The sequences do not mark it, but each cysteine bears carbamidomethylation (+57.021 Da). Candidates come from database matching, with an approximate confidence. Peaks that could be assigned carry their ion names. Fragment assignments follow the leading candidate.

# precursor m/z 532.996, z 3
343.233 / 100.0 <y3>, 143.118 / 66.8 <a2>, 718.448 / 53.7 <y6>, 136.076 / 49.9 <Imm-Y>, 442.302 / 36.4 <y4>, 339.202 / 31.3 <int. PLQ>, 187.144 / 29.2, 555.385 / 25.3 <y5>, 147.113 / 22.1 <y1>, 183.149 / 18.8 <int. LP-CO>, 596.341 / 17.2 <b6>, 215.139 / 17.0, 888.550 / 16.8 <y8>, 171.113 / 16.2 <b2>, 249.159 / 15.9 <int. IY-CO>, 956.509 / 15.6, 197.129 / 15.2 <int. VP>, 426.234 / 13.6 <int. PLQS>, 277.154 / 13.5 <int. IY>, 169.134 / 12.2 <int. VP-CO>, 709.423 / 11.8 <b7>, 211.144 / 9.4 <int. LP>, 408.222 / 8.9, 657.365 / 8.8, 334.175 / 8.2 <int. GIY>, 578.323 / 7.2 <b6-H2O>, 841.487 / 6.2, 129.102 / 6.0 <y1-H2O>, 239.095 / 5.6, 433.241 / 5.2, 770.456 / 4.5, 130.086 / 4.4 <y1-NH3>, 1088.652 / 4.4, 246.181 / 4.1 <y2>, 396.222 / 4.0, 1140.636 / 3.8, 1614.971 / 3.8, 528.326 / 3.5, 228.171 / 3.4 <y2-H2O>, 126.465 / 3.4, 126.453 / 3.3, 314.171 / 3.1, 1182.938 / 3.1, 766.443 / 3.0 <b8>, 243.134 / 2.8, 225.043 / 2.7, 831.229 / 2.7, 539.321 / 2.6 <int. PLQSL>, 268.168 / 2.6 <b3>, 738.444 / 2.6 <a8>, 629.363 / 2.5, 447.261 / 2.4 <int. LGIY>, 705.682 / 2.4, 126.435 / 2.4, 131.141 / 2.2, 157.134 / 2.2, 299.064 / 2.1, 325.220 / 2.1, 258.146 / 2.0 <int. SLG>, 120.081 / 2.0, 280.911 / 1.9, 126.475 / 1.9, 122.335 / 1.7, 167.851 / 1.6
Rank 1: GLPLQSLGIYLVPVK - 0.99
Modified residues: none
Molecular formula: C77H129N17O19
Calculated mass: 1595.9651 Da
Bonds covered: 11 of 14
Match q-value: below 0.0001
Protein: F-box domain-containing protein (SMACR_01761, A0A8S9A2V6)
Location: 706-720
Neutral mass: 1595.966 Da
Residues whose order the peaks leave open: G1-L2, L4-S6

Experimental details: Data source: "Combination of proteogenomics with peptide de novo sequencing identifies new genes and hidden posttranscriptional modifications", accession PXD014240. Species sampled: Sordaria macrospora. Experimental condition: strain: R19027 (wild type); genotype: wild type; genome: PRJNA391581; material: mycelium; time: 7 days; medium: BMM liquid medium; method: trypsin digestion, pH 8. Protease for the digest: trypsin.